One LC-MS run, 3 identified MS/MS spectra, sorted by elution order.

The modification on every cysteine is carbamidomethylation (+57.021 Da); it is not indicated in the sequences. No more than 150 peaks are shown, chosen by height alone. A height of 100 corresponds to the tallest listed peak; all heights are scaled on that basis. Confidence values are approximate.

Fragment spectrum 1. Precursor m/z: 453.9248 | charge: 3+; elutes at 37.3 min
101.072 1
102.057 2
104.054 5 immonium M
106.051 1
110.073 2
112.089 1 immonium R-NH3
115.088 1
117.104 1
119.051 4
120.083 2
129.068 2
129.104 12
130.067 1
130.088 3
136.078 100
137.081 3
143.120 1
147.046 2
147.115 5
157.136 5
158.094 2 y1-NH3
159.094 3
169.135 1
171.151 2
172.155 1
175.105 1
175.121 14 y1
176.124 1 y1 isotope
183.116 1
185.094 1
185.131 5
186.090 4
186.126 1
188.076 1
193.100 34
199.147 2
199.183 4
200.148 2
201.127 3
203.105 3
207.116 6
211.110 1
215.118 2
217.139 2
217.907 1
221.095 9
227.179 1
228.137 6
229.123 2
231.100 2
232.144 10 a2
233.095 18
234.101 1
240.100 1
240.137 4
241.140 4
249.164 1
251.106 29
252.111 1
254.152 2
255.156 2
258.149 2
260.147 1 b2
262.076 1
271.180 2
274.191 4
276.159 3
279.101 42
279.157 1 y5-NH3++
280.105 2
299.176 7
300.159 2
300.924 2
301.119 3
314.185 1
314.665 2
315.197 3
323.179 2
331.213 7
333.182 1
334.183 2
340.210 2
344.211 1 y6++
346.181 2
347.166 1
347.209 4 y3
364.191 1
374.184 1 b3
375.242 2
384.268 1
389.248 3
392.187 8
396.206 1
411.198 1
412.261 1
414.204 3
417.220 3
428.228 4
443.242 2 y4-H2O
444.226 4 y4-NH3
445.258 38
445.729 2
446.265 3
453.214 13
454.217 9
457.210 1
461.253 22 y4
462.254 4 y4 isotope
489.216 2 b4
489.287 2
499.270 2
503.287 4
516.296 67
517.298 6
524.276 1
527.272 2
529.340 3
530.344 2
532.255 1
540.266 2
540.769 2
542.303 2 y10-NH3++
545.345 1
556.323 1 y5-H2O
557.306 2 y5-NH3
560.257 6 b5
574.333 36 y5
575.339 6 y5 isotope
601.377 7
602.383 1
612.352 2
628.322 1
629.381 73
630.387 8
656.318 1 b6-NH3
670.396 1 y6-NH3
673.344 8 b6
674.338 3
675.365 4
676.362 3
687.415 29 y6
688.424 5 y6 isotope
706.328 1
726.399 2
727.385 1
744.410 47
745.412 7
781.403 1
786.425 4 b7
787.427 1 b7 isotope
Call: MKNDAILINTAR - 99%
Precursor neutral mass: 1358.753 Da

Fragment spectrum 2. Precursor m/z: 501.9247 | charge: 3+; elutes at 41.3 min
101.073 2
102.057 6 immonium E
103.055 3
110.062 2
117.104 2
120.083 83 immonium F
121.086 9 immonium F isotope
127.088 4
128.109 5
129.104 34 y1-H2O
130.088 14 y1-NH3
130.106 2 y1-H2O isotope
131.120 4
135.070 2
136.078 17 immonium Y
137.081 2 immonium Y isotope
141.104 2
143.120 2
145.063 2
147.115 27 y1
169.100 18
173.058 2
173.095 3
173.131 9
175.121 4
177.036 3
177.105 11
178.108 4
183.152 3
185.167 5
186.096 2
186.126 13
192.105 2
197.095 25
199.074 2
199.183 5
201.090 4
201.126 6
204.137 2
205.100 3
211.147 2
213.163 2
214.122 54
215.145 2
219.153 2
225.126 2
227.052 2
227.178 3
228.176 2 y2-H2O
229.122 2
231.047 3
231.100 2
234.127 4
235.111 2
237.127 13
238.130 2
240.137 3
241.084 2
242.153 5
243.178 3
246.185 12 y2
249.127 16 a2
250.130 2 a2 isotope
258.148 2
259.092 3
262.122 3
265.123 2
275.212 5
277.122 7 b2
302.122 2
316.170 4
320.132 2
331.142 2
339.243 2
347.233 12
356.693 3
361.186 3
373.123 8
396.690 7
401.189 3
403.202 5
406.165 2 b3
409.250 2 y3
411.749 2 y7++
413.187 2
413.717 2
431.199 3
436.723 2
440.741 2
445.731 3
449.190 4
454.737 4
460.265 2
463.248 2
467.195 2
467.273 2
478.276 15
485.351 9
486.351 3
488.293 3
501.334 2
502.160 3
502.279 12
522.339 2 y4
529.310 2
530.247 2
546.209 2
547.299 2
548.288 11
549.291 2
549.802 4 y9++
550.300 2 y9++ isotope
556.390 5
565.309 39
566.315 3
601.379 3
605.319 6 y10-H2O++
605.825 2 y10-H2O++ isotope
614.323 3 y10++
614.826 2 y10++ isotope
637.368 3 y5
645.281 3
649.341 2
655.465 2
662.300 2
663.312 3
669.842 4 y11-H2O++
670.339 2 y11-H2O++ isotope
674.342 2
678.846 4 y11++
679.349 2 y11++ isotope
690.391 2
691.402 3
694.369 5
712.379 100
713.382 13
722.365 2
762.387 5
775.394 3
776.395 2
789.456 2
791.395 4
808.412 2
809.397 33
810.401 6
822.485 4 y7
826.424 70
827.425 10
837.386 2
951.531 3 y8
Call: FEEFEGKDIYVK - 99%
Precursor neutral mass: 1502.752 Da

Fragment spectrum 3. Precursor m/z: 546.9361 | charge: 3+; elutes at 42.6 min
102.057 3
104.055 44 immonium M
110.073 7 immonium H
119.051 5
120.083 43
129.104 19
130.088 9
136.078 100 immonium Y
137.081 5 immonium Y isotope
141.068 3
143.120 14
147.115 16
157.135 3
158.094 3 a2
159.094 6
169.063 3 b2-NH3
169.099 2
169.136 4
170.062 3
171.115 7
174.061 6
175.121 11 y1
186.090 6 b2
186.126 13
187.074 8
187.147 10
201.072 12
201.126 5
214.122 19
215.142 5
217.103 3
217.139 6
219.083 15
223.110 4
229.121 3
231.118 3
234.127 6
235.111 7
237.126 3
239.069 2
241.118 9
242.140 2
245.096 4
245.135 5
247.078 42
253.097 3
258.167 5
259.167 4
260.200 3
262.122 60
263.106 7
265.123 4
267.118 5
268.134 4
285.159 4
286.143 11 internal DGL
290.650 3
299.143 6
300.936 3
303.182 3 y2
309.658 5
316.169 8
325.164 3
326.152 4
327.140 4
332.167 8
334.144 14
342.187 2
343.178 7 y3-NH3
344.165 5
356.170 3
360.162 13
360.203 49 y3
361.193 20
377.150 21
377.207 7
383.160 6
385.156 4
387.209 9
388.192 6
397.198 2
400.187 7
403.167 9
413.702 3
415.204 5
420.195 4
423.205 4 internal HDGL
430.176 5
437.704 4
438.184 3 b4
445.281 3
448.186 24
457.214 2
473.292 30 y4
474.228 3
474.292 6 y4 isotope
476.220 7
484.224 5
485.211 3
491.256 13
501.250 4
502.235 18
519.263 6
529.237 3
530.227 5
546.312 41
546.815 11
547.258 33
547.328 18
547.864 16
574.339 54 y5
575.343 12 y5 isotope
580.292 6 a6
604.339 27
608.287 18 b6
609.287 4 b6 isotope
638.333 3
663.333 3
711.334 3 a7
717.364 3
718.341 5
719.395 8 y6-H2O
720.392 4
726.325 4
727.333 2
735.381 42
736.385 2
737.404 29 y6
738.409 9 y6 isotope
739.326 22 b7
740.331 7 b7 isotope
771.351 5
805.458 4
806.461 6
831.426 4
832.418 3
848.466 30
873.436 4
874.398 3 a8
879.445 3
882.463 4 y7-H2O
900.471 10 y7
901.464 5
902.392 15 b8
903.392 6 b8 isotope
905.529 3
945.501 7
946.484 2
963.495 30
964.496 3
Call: GQHDGLMYYTIGQR - 99%
Species: Carnobacterium divergens; Precursor neutral mass: 1637.786 Da
Further peaks fit a co-eluting peptide: MDIMLNTEK (2+), giving y1 147.115, b2 247.078, b3 360.162, y3 377.207, y4 491.256, y5 604.339, b6 718.341, y6 735.381, y7 848.466, y8 963.495

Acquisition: Sample details: material: bacterial cells; medium: meat simulation medium; time: exponential growth phase. For digestion, trypsin was used. These are HCD spectra acquired on Q Exactive HF-X.